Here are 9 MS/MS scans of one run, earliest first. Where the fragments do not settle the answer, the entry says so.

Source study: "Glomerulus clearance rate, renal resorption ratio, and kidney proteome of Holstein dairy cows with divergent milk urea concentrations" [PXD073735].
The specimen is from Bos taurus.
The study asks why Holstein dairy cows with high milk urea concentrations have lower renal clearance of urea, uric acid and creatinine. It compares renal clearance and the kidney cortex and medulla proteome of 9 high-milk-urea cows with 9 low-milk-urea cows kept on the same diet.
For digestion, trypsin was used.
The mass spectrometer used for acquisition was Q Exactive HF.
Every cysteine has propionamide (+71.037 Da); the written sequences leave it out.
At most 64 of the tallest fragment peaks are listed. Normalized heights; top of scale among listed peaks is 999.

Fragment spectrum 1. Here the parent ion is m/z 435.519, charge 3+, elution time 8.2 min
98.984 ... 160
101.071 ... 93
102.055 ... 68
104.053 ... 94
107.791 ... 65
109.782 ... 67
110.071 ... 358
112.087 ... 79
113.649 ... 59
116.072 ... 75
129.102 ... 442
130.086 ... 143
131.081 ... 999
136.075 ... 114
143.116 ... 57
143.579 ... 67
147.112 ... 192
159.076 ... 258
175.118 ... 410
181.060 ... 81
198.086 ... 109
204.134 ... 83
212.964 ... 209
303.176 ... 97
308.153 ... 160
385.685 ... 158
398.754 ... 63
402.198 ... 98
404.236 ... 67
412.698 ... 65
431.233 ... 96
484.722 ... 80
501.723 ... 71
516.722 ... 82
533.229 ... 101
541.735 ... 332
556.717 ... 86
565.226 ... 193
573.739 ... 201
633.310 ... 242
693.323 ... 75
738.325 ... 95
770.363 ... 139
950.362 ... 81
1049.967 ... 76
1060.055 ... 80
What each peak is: {"y1": 175.12, "y2": 303.18, "y3": 431.23, "y4": 633.31, "y5": 770.36, "y5++": 385.69, "y7++": 516.72, "y8++": 573.74, "b2": 159.08, "y2-NH3++": 143.58, "y7-CH4SO++": 484.72, "y8-CH4SO++": 541.74, "y8-NH3++": 565.23, "b9-H2O++": 556.72, "a2": 131.08, "imm Q": 101.07, "imm M": 104.05, "imm H": 110.07, "imm R-NH3": 112.09}
Match: SANM[Oxidation]DHW[Oxidation]QQR
Posterior probability: 75%

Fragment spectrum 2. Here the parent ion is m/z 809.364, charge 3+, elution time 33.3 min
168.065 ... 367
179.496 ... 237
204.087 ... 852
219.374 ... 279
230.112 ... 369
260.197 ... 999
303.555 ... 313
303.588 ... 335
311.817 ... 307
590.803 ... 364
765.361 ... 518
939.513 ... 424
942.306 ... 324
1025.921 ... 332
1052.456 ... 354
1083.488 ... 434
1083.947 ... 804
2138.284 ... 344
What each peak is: {"y2": 260.20, "y11++": 590.80, "b2": 230.11, "b18++": 1025.92}
Match: TQDECHIEM[Oxidation]APGSHAQEVDIK as its M+1 isotope
Posterior probability: 60%

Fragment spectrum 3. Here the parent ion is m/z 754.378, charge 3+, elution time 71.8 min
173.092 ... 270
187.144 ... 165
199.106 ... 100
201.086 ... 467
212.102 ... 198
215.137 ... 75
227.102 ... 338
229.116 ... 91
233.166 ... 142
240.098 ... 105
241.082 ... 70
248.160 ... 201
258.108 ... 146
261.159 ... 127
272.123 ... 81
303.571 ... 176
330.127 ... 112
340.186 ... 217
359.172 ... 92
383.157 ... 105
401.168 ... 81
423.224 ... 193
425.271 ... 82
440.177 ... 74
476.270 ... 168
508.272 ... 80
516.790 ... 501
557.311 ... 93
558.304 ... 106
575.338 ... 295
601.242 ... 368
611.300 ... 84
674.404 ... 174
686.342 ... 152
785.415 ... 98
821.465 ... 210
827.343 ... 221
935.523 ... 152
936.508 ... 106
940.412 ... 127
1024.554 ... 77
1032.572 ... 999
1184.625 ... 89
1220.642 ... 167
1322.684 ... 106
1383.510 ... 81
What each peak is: {"y2": 248.16, "y4": 476.27, "y5": 575.34, "y6": 674.40, "y7": 821.47, "y8": 935.52, "y9": 1032.57, "y9++": 516.79, "y11": 1220.64, "b2": 201.09, "b3": 330.13, "b5": 601.24, "b7": 827.34, "b8": 940.41, "y5-NH3": 558.30, "y9-NH3++": 508.27, "b4-H2O": 440.18, "a2": 173.09, "int LT-CO": 187.14, "int TP": 199.11, "int PN": 212.10, "int LT": 215.14, "int PE": 227.10, "int VE": 229.12, "int EQ-H2O": 240.10, "int EQ": 258.11, "int QE[Methyl]": 272.12, "int PEL": 340.19, "int PNF": 359.17, "int EQE[Methyl]-H2O": 383.16, "int EQE[Methyl]": 401.17}
Match: AEEQE[Methyl]PELTSTPNFVVEVTK
Posterior probability: 85%
Modified residues: methylation on E5; Monoisotopic mass: 2260.1111 Da

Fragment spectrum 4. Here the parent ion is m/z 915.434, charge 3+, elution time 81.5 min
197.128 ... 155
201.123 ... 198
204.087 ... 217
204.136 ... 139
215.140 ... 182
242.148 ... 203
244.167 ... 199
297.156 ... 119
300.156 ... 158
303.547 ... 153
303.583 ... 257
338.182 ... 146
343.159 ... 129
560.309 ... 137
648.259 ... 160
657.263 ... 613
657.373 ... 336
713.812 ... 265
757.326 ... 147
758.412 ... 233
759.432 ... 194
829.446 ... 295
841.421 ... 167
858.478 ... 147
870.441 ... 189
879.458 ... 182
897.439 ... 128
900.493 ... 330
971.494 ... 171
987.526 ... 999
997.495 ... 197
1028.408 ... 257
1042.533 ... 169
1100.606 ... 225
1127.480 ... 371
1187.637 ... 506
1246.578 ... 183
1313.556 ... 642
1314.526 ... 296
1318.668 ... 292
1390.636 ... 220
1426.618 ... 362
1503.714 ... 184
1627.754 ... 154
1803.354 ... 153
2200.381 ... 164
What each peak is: {"y4": 560.31, "y5": 657.37, "y6": 758.41, "y7": 829.45, "y8": 900.49, "y9": 987.53, "y10": 1100.61, "y11": 1187.64, "y12": 1318.67, "b10": 1028.41, "b11": 1127.48, "b13": 1313.56, "b13++": 657.26, "b14": 1426.62, "b14++": 713.81, "b13-H2O++": 648.26, "int SL": 201.12, "int EAV": 300.16}
Match: N[Deamidated]GANEGFHEAVGEIMSLSAATPHYLK
Posterior probability: 75%
Other candidates: NGAN[Deamidated]EGFHEAVGEIMSLSAATPHYLK (5%)
The peaks do not settle the modification site.

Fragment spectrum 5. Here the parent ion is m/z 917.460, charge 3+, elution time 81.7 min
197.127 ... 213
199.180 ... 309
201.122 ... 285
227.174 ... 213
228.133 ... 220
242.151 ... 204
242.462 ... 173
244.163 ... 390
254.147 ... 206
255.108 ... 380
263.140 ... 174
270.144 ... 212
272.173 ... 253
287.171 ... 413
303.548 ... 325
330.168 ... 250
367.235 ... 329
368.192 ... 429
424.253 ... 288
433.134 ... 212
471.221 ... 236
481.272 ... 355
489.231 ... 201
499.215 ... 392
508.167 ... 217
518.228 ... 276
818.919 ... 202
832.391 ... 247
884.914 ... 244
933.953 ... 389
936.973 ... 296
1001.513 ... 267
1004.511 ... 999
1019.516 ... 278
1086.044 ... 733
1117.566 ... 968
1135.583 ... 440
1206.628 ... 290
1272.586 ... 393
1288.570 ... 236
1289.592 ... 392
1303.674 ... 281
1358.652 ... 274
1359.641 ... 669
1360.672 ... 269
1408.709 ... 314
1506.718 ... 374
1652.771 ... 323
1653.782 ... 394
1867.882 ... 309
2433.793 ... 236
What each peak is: {"y2": 244.16, "y9": 1001.51, "y13": 1359.64, "y14": 1506.72, "y15": 1653.78, "y17": 1867.88, "y19++": 1019.52, "y21++": 1117.57, "y25++": 1303.67, "b6-H2O": 499.22, "int PVAV": 367.24}
Match: GSGLDSPVAVTIFFGAN[Deamidated]DSALKDENPK
Posterior probability: 65%
Other candidates: GSGLDSPVAVTIFFGANDSALKDEN[Deamidated]PK (15%)
The peaks do not settle the modification site.

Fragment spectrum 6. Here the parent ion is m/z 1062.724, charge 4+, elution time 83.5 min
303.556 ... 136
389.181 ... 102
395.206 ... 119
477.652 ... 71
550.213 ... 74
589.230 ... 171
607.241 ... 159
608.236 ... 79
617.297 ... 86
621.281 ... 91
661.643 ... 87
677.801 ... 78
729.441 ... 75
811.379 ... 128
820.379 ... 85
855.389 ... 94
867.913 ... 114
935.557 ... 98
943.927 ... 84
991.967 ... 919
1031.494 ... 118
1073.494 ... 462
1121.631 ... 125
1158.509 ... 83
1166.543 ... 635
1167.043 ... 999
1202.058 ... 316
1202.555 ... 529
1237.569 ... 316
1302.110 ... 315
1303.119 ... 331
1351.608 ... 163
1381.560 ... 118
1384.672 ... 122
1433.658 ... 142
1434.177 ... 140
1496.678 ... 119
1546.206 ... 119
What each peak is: {"y3": 395.21, "y11": 1384.67, "y15++": 991.97, "y15+++": 661.64, "y16++": 1073.49, "y17++": 1166.54, "y18++": 1202.06, "y19++": 1237.57, "y20++": 1302.11, "y21++": 1351.61, "b6": 607.24, "b13": 1381.56, "y12-NH3": 1496.68, "b6-H2O": 589.23, "int PQY": 389.18, "int PDSYS": 550.21, "int PQYVE": 617.30, "y17++ iso1": 1167.04, "y18++ iso1": 1202.56}
Match: DVSGTM[Oxidation]PDSYSPQYVEAAWYPWWEQQGFFRPEYGR as its M+2 isotope
Posterior probability: 80%
Other candidates: DVSGTM[Oxidation]PDSYSPQ[Deamidated]YVEAAWYPWWEQQGFFRPEYGR as its M+1 isotope (5%)
A deamidated peptide is hard to tell from a heavier isotope of the unmodified one.

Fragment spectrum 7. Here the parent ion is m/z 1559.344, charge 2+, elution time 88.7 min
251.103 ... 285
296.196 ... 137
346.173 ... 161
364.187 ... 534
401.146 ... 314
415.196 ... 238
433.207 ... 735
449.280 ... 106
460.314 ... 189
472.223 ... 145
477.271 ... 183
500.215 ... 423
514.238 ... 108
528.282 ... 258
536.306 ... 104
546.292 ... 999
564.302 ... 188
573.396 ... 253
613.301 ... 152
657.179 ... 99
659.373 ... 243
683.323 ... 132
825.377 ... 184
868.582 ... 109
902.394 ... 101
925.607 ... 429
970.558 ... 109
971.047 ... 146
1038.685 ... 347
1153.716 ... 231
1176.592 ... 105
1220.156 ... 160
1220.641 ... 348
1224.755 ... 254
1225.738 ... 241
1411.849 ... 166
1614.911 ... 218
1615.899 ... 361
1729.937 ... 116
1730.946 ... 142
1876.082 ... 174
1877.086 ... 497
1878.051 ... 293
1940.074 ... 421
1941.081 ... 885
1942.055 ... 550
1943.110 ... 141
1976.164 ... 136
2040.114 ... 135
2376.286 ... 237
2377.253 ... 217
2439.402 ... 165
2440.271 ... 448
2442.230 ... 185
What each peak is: {"y4": 460.31, "y5": 573.40, "y8": 868.58, "y9": 925.61, "y10": 1038.69, "y11": 1153.72, "y12": 1224.76, "y16": 1614.91, "y17": 1729.94, "y19": 1940.07, "y24++": 1220.16, "b2": 251.10, "b3": 364.19, "b4": 477.27, "b5": 564.30, "b11": 1176.59, "y19-CH4SO": 1876.08, "b3-H2O": 346.17, "b5-H2O": 546.29, "b6-H2O": 659.37, "a5": 536.31, "int PVV": 296.20, "int PMGD": 401.15, "int PMGDV": 500.22, "y17 iso1": 1730.95, "y19-CH4SO iso1": 1877.09, "y19 iso1": 1941.08}
Match: SYLLSLPMGDVPIDGM[Oxidation]SVADLGPVVLSLLK as its M+2 isotope
Posterior probability: 99%
Modified residues: oxidation on M16; Monoisotopic mass: 3114.6596 Da

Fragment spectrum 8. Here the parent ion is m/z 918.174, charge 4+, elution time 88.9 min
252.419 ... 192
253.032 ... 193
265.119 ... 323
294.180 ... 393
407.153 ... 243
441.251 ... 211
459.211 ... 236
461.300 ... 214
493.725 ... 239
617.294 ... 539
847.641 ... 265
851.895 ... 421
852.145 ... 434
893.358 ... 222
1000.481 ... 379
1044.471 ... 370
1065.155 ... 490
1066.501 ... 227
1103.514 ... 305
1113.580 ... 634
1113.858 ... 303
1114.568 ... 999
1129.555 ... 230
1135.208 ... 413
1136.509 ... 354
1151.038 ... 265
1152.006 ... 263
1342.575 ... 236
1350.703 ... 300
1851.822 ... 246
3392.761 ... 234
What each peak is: {"y2": 294.18, "y3": 441.25, "y8": 1000.48, "y9": 1113.58, "y18++": 1151.04, "y25+++": 1065.16, "y27+++": 1135.21, "b2": 265.12, "b8": 1044.47, "int EDIT": 459.21, "int PLYQD": 617.29}
Match: TYPLYQDYHSVWDSTEWM[Oxidation]HVLEDITTFFK as its M+2 isotope
Posterior probability: 75%
Other candidates: TYPLYQDYHSVWDSTEW[Oxidation]MHVLEDITTFFK as its M+2 isotope (10%)
The peaks do not settle the modification site.

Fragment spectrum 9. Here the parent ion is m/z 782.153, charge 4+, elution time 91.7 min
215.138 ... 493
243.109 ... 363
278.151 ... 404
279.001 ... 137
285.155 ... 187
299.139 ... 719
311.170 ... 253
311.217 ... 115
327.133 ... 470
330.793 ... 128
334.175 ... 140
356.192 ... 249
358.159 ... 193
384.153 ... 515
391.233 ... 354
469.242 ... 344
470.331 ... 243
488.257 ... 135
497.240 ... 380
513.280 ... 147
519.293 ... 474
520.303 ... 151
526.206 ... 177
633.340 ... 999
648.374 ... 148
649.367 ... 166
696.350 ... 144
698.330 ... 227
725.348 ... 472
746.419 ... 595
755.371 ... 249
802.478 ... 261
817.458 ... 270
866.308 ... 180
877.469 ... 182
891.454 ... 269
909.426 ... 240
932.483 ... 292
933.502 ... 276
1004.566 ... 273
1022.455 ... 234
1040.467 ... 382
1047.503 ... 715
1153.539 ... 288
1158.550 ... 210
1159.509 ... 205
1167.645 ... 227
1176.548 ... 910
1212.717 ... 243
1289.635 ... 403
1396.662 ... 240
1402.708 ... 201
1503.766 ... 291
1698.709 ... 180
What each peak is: {"y2": 278.15, "y3": 391.23, "y5": 519.29, "y6": 633.34, "y7": 746.42, "y8": 817.46, "y9": 932.48, "y10": 1047.50, "y11": 1176.55, "y12": 1289.64, "y13": 1402.71, "y14": 1503.77, "b2": 327.13, "b3": 384.15, "b4": 497.24, "b6": 725.35, "b8": 909.43, "b9": 1040.47, "b10": 1153.54, "y11-H2O": 1158.55, "y11-NH3": 1159.51, "b9-H2O": 1022.46, "a2": 299.14, "a4": 469.24, "int IT": 215.14, "int ANG": 243.11, "int NGL": 285.16, "int YGI": 334.18, "int IANG": 356.19, "int IED": 358.16}
Match: YYGILDPSMIANGLITLIEDDALNGAIMK as its M+1 isotope
Posterior probability: 85%
Other candidates: YYGILDPSMIAN[Deamidated]GLITLIEDDALNGAIMK (15%)
A deamidated peptide is hard to tell from a heavier isotope of the unmodified one.
Modified residues: none; Monoisotopic mass: 3123.5872 Da